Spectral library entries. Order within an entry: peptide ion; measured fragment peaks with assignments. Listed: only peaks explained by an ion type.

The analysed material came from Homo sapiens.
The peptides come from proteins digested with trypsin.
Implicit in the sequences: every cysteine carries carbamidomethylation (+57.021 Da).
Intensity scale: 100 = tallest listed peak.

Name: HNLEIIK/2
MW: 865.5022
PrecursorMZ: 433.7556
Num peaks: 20
228.134 9 int(NL)
234.096 5 b2-H2O
235.081 6 b2-NH3
243.134 14 int(LE)
252.105 36 b2
260.196 8 y2
337.194 5 a3
347.181 41 b3-H2O
348.162 9 b3-NH3
365.188 27 b3
373.280 4 y3
470.256 22 int(NLEI)
477.203 9 b4-NH3
494.230 100 b4
579.318 32 a5
590.292 11 b5-NH3
607.316 46 b5
615.407 3 y5
729.452 7 y6
866.503 36 prec
Confidence: 0.95

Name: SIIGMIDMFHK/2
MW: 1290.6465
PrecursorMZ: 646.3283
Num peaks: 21
284.168 11 y2
302.151 4 int(IGM)
314.205 6 b3
339.152 4 y5++
371.224 8 b4
395.699 3 y6++
417.181 4 int(GMID)
431.235 10 y3
484.256 6 b5-H2O
502.267 8 b5
562.282 4 y4
602.817 5 y10++
637.333 4 prec-H2O++
677.304 41 y5
772.380 5 y6-H2O
790.384 48 y6
921.425 42 y7
960.430 9 y8-H2O
978.447 100 y8
1073.513 9 y9-H2O
1091.536 96 y9
Confidence: 0.99

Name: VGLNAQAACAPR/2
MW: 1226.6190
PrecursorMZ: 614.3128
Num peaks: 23
228.131 7 int(LN)
271.141 6 int(AQA)
272.170 12 y2
314.147 9 int(NAQ)
343.204 14 y3
356.189 24 int(GLNA)
367.192 6 b4-NH3
384.220 6 b4
438.239 11 b5-NH3
503.244 7 y4
527.758 11 y10-NH3++
574.271 80 y5
583.321 17 b6
605.306 10 prec-H2O++
605.806 49 prec-NH3++
645.310 100 y6
654.343 7 b7
725.392 8 b8
756.339 19 y7-NH3
773.370 82 y7
844.404 76 y8
958.449 71 y9
1227.619 37 prec
Confidence: 0.99